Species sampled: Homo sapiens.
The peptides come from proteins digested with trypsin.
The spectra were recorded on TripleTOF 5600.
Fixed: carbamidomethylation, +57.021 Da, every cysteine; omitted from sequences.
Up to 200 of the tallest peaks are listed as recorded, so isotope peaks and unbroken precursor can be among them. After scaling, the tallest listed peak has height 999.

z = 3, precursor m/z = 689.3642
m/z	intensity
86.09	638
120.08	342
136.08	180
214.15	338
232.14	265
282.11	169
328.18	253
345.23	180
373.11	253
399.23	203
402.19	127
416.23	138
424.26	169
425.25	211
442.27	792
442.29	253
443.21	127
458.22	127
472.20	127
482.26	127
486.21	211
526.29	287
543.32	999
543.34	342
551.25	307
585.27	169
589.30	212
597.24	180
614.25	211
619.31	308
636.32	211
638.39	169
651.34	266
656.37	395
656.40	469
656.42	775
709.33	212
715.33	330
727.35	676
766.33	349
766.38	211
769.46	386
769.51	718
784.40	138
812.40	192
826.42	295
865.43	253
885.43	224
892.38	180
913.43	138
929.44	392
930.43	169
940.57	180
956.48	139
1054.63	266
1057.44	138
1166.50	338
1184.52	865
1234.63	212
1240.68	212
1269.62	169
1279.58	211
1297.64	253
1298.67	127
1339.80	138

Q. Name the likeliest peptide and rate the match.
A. QLPDCIVGEDGLILTPLGR
Confidence in the match: confident, 99%

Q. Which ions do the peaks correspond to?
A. 86.09 is imm. L/I | 232.14 is y2 | 345.23 is y3 | 373.11 is PDC internal | 424.26 is y4-H2O | 425.25 is y4-NH3 | 442.27 is y4 | 526.29 is y5-NH3 | 543.32 is y5 | 597.24 is b5-NH3 | 614.25 is b5 | 638.39 is y6-H2O | 656.40 is y6 | 709.33 is b6-H2O | 727.35 is b6 | 769.51 is y7 | 826.42 is b7 | 865.43 is b8-H2O | 1054.63 is y10 | 1166.50 is b11-H2O | 1184.52 is b11 | 1240.68 is y12 | 1279.58 is b12-H2O

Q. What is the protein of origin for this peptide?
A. Sphingomyelin phosphodiesterase 4 (SMPD4, Q9NXE4), residues 694 to 712.